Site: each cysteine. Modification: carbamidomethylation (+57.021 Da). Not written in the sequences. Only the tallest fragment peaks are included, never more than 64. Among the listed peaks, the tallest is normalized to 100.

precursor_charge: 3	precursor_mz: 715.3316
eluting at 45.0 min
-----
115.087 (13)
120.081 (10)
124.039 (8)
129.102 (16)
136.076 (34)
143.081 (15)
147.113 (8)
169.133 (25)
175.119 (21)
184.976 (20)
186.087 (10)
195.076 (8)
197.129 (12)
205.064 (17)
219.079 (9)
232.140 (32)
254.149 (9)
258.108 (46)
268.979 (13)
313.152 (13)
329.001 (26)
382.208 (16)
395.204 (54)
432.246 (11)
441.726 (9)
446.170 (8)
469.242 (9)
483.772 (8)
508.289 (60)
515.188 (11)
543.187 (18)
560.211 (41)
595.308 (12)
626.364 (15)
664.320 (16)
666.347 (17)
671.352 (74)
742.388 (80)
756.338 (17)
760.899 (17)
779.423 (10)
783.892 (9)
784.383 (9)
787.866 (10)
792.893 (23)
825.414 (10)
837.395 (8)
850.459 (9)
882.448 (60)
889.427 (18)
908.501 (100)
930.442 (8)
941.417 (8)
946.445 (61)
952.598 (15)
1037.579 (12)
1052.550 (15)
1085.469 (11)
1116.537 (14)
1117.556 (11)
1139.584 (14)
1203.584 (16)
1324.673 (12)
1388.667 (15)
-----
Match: AADMGNPVGQSGLGM(+15.99)AYLYGR 99%
Modified residues: oxidation on M15
Formula: C91H142N26O30S2
Calculated monoisotopic mass: 2142.9827 Da
Matched intensity: 67%
Bond coverage: 15 of 20
Protein match: Protein sel-1 homolog 1 (SEL1L, Q9UBV2)
Observed mass: 2142.973 Da
Order taken from the database: M4-G5, P7-V8, G9-Q10, S11-G12
Fragment ions: y_1 (175.119); y_2 (232.140); y_3 (395.204); y_4 (508.289); y_5 (671.352); y_6 (742.388); y_7 (889.427); y_8 (946.445); y_11 (1203.584); y_13 (1388.667); y_15^2+ (792.893); b_2 (143.081); b_3 (258.108); b_5 (446.170); b_6 (560.211); b_8 (756.338); b_10 (941.417); b_12 (1085.469); y_8-CH4SO (882.448); y_10-CH4SO (1052.550); y_11-CH4SO (1139.584); y_15-CH4SO^2+ (760.899); y_15-H2O^2+ (783.892); y_15-NH3^2+ (784.383); b_6-NH3 (543.187); a_2 (115.087); internal-PV-CO (169.133); internal-GQ (186.087); internal-PV (197.129); internal-GM(+15.99) (205.064); internal-M(+15.99)A (219.079); internal-PVG (254.149); internal-PVGQ (382.208); internal-PVGQS (469.242); imm. Y (136.076)

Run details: Material from Homo sapiens was analysed. The sample was digested using trypsin. The spectra were recorded with HCD fragmentation.